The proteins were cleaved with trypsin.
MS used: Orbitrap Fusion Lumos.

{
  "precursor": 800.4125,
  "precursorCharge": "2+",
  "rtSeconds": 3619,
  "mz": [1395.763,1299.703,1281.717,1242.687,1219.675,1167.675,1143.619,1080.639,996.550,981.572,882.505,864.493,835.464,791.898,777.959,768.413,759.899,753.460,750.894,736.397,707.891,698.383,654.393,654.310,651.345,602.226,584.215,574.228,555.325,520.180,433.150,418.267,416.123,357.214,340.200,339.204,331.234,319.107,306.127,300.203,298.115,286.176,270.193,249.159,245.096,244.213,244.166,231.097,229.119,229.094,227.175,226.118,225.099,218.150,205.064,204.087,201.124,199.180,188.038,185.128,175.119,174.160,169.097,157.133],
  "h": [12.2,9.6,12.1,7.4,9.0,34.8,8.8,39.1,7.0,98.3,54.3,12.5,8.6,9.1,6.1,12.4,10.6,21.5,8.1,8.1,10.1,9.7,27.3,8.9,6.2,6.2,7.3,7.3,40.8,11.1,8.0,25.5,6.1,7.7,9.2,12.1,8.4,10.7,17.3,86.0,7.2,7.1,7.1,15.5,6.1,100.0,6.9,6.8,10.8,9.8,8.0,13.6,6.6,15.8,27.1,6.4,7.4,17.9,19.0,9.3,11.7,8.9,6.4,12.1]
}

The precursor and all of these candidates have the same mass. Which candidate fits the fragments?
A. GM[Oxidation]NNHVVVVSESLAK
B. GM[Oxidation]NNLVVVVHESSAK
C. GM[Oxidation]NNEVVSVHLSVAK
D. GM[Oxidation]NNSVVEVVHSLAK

GM[Oxidation]NNSVVEVVHSLAK, choice D.

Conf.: almost certain, 99%
Explained peaks:
157.133	int(LA-CO)
185.128	int(LA)
201.124	y(2)-NH3
205.064	b(2)
218.150	y(2)
225.099	int(HS)
229.094	int(NN)
229.119	int(VE)
286.176	int(SVV)
319.107	b(3)
331.234	y(3)
416.123	b(4)-NH3
418.267	y(4)
433.150	b(4)
520.180	b(5)
555.325	y(5)
602.226	b(6)-NH3
654.393	y(6)
698.383	y(13)(2+)
753.460	y(7)
768.413	precursor-CH4SO(2+)
791.898	precursor-NH3(2+)
864.493	y(8)-H2O
882.505	y(8)
981.572	y(9)
1080.639	y(10)
1167.675	y(11)
1281.717	y(12)
1395.763	y(13)